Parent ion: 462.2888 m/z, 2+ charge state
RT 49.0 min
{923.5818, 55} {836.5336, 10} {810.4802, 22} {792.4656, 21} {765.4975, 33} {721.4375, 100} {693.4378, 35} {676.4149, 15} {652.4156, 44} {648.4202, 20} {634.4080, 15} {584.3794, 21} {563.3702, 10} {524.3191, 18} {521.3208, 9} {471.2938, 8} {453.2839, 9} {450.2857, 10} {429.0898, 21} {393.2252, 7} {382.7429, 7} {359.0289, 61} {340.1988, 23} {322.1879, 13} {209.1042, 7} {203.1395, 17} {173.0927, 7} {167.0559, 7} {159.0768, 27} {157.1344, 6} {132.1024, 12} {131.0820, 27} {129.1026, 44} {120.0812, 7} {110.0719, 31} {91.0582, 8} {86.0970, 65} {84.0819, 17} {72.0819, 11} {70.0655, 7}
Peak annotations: 132.1024: y1 +L; 203.1395: y2 +A; 340.1988: y3 +H; 453.2839: y4 +I; 524.3191: y5 +A; 652.4156: y6 +K; 765.4975: y7 +L; 836.5336: y8 +A; 159.0768: b2 +SA; 471.2938: b5 +LKA; 584.3794: b6 +I; 721.4375: b7 +H; 322.1879: y3-H2O; 131.0820: a2; 693.4378: a7; 209.1042: int(HA); 393.2252: int(AIHA); 450.2857: int(KAIH); 84.0819: Imm-K-NH3; 86.0970: Imm-L/I; 110.0719: Imm-H
Candidate: SALKAIHAL 99%
Molecular formula: C42H74N12O11 | Backbone bonds with an ion: 8 of 8 | From protein: Conserved oligomeric Golgi complex subunit 5 (COG5, Q9UP83) | Observed mass: 922.563 Da | Residues the ladder does not order: none

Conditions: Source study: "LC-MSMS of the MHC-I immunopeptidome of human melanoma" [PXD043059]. Sample organism: Homo sapiens. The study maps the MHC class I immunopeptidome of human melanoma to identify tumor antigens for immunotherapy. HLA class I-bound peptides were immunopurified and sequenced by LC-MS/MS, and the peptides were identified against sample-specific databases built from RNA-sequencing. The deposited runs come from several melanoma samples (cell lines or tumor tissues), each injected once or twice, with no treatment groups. The sample: extract: MHC class I immunoprecipitated peptides. Digestion enzyme: none used. The measurements were made on orbitrap.